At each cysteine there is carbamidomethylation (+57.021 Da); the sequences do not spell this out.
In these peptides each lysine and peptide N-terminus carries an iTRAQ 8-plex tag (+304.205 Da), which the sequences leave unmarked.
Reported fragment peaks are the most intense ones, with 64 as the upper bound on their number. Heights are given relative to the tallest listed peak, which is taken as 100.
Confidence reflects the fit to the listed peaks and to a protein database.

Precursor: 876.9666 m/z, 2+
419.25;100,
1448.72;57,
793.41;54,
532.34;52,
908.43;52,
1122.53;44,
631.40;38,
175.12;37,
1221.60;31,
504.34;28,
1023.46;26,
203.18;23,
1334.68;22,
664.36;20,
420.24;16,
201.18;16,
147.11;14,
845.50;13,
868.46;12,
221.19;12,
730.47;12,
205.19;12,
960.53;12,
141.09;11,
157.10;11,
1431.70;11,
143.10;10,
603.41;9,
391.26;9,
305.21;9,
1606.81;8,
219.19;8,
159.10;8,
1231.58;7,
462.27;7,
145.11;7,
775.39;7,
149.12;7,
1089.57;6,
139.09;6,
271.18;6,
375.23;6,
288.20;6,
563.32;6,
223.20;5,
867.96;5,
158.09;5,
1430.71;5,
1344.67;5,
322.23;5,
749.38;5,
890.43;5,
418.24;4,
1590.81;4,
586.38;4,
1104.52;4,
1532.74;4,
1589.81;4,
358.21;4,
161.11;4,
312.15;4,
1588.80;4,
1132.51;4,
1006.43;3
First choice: NLVVDDETTSSLR (high)
Matched intensity: 73%
Backbone bonds with an ion: 12 of 12
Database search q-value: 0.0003
Precursor neutral mass: 1751.919 Da
Peak annotations:
- 175.12: y1 +R
- 288.20: y2 +L
- 375.23: y3 +S
- 462.27: y4 +S
- 563.32: y5 +T
- 664.36: y6 +T
- 793.41: y7 +E
- 908.43: y8 +D
- 1023.46: y9 +D
- 1122.53: y10 +V
- 1221.60: y11 +V
- 1334.68: y12 +L
- 419.25: b1 +N
- 532.34: b2 +L
- 631.40: b3 +V
- 730.47: b4 +V
- 845.50: b5 +D
- 960.53: b6 +D
- 1089.57: b7 +E
- 158.09: y1-NH3
- 271.18: y2-NH3
- 358.21: y3-NH3
- 775.39: y7-H2O
- 890.43: y8-H2O
- 1006.43: y9-NH3
- 1104.52: y10-H2O
- 1448.72: b11-NH3
- 391.26: a1
- 504.34: a2
- 603.41: a3
- 867.96: precursor-H2O++
- 868.46: precursor-NH3++

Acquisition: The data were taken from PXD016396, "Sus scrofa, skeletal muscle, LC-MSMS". Sample: Sus scrofa domesticus. Conditions of this sample: run type: fraction series; strain: Duroc x Landrace x Large White crossbred; material: longissimus dorsi skeletal muscle; multiplexed diets: control (1.31% lysine), lysine deficiency (0.83% lysine), lysine rescue, pooled reference; fraction: 8. The digesting enzyme was trypsin. The measurements used Orbitrap Fusion as the mass spectrometer and HCD for fragmentation.